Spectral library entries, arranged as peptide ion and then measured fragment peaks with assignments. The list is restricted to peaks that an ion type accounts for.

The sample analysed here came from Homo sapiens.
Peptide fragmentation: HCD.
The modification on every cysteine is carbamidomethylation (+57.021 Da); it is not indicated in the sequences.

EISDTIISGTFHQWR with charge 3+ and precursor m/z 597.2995
175.1182 10 y(1)
201.1231 15 internal-IS
203.0657 13 internal-SD
215.1386 100 a(2)
217.0810 11 internal-DT
225.1234 14 b(2)-H2O
243.1331 9 b(2)
286.1023 26 internal-SDT-H2O
304.1130 37 internal-SDT
312.1548 17 b(3)-H2O
313.6608 9 y(4)++
361.1988 13 y(2)
387.1945 8 y(5)++
417.1994 12 internal-ISDT
466.2296 19 y(7)++
489.2550 14 y(3)
500.7391 10 y(8)-H2O++
509.7457 53 y(8)++
528.2296 12 b(5)-H2O
566.2874 49 y(9)++
626.3162 25 y(4)
673.3487 9 y(11)++
773.3831 15 y(5)
874.4236 11 y(6)
931.4501 32 y(7)
1018.4838 92 y(8)
1131.5693 46 y(9)
Certainty: 99%

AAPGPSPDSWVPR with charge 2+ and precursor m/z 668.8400
127.0876 2 internal-PG-CO
155.0828 9 internal-PG
157.0979 3 internal-PS-CO
175.1199 2 y(1)
185.0934 6 internal-PS
242.1152 4 internal-GPS
272.1734 9 y(2)
339.1685 6 internal-PGPS
371.2434 3 y(3)
428.7206 8 y(7)++
463.2355 2 b(6)-H2O
520.7654 22 y(9)++
549.2750 9 y(10)++
551.2493 4 internal-PGPSPD
588.7964 6 y(11)-H2O++
597.8027 100 y(11)++
633.3174 2 y(12)++
644.3532 11 y(5)
759.3738 3 y(6)
856.4368 36 y(7)
943.4681 9 y(8)
1040.5221 10 y(9)
1097.5392 15 y(10)
1194.6003 2 y(11)
Certainty: 99%

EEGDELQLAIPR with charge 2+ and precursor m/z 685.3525
173.0557 5 internal-GD
175.1193 16 y(1)
215.1390 5 internal-EL-CO
231.0975 21 a(2)
241.0820 25 b(2)-H2O
242.1507 7 internal-LQ
243.1338 6 internal-EL
245.0773 10 internal-DE
255.1453 16 y(2)-NH3
259.0923 10 b(2)
272.1718 100 y(2)
284.0873 6 internal-EGD-H2O
298.1042 8 b(3)-H2O
302.0978 15 internal-EGD
385.2555 37 y(3)
413.1303 35 b(4)-H2O
456.2932 53 y(4)
542.1740 29 b(5)-H2O
569.3773 58 y(5)
655.2575 14 b(6)-H2O
680.4125 9 y(6)-NH3
697.4360 70 y(6)
783.3179 5 b(7)-H2O
810.5186 50 y(7)
896.4035 12 b(8)-H2O
939.5663 23 y(8)
1054.5927 9 y(9)
1111.6112 49 y(10)
Certainty: 99%

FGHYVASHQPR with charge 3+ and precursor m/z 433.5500
110.0724 100 immonium H
120.0819 58 immonium F
136.0764 26 immonium Y
175.1202 27 y(1)
269.1502 30 y(4)++
272.1736 48 y(2)
342.1566 33 b(3)
348.1819 20 y(6)++
365.5240 41 y(9)+++
365.8580 43 y(9)+++ isotope
383.2042 11 y(3)-NH3
384.5302 28 y(10)+++
384.8662 28 y(10)+++ isotope
400.2343 57 y(3)
479.2520 34 y(8)++
537.2936 25 y(4)
576.2922 19 y(10)++
624.3256 25 y(5)
695.3613 62 y(6)
794.4387 9 y(7)
957.4975 19 y(8)
Certainty: 90%